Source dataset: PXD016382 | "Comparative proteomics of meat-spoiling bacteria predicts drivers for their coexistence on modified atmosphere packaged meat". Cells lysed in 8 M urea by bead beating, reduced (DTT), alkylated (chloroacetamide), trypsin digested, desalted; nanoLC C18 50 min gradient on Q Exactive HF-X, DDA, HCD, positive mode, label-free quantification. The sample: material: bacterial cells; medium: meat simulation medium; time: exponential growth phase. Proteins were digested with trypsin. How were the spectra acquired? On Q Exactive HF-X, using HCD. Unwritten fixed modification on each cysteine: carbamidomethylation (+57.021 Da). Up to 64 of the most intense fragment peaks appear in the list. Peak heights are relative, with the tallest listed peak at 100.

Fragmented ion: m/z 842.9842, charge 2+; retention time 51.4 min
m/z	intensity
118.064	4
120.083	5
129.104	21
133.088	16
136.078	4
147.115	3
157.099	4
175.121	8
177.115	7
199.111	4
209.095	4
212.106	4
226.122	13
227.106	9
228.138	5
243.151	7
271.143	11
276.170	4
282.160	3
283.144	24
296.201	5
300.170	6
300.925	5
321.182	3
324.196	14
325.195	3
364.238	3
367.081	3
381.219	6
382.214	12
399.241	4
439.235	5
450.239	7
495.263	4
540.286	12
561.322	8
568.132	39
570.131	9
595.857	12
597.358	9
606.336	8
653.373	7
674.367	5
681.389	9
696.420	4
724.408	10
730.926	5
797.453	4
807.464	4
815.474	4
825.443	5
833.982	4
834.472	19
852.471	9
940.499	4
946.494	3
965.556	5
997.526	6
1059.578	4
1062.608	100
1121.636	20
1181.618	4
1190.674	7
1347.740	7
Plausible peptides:
1. [-17.0265]-QLVGNKPLQAITYTR (near certain, 99%)
Modified residues: cyclisation to pyroglutamate on the N-terminus
Mass error: +13.7 ppm
Backbone bonds with an ion: 13 of 14
Precursor neutral mass: 1683.954 Da
Stretches of unproven order: Q1-L2
Peak identities:
- internal VG-CO, 129.104
- immonium Y, 136.078
- internal VG, 157.099
- y1, 175.121
- internal NK, 243.151
- internal VGN, 271.143
- y2, 276.170
- a3, 296.201
- internal GNK, 300.170
- b3, 324.196
- b4, 381.219
- internal VGNK, 399.241
- y3, 439.235
- b5, 495.263
- y4, 540.286
- y10++, 595.857
- b6-NH3, 606.336
- y5, 653.373
- y12++, 681.389
- y6, 724.408
- y13++, 730.926
- parent-H2O++, 833.982
- parent-NH3++, 834.472
- y7, 852.471
- y8, 965.556
- y9, 1062.608
Probable second peptide in the scan: ILHTLTNM[+15.9949]GPSPEPNLTVLYSSK, 3+, precursor 843.45. Ions: y1 147.115, y3 321.182, b3 364.238, y7 797.453, b8 940.499, b9 997.526, y10 1121.636, b11 1181.618, y12 1347.740